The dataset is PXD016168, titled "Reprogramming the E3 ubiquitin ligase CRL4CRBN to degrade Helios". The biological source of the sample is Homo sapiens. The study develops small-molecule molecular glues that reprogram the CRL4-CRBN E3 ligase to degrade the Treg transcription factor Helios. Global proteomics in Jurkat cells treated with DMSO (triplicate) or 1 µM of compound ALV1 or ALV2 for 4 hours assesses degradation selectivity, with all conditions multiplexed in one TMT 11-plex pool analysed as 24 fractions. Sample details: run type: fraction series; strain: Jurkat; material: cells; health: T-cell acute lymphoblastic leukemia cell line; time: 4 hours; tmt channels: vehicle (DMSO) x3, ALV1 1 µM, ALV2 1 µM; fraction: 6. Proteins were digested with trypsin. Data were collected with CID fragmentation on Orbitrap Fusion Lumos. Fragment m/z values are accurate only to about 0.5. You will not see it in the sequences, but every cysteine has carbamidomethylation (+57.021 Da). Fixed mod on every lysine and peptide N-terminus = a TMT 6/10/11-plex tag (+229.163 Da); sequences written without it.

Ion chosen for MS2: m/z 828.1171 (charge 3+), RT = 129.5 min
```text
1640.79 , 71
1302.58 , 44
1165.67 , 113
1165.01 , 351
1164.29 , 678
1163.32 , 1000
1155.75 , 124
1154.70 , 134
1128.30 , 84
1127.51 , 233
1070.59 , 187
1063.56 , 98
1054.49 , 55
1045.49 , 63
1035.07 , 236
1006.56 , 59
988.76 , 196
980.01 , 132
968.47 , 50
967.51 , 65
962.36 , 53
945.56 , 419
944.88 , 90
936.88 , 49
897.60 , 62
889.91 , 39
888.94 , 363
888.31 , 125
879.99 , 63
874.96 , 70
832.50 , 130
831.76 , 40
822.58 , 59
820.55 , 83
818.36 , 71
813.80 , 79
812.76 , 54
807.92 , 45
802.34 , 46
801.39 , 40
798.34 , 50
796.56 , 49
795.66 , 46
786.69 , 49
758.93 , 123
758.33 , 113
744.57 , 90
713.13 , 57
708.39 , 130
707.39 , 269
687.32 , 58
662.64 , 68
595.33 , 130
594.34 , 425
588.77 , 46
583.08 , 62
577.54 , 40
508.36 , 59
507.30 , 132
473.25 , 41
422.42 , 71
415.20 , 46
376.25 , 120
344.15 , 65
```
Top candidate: NAGTNRPQLSSCFLLSMK
Reliability: secure
Runners-up: none
Elemental formula: C101[13C]8H182N28[15N]2O31S2
Precursor error: +2.3 ppm
Share of listed intensity explained: 33%
Organism: Homo sapiens
Precursor neutral mass: 2481.329 Da
Specificity: one end was not made by the enzyme
What each peak is:
* 344.15 = b1
* 376.25 = y1
* 415.20 = b2
* 422.42 = b6^2
* 507.30 = y2
* 508.36 = y2 isotope
* 594.34 = y3
* 595.33 = y3 isotope
* 687.32 = b5
* 707.39 = y4
* 708.39 = y4 isotope
* 758.33 = b12^2
* 820.55 = y5 or y12^2
* 888.94 = b14^2
* 944.88 = b15^2
* 967.51 = y6
* 968.47 = y6 isotope
* 988.76 = b16^2
* 1054.49 = b17^2
* 1127.51 = y7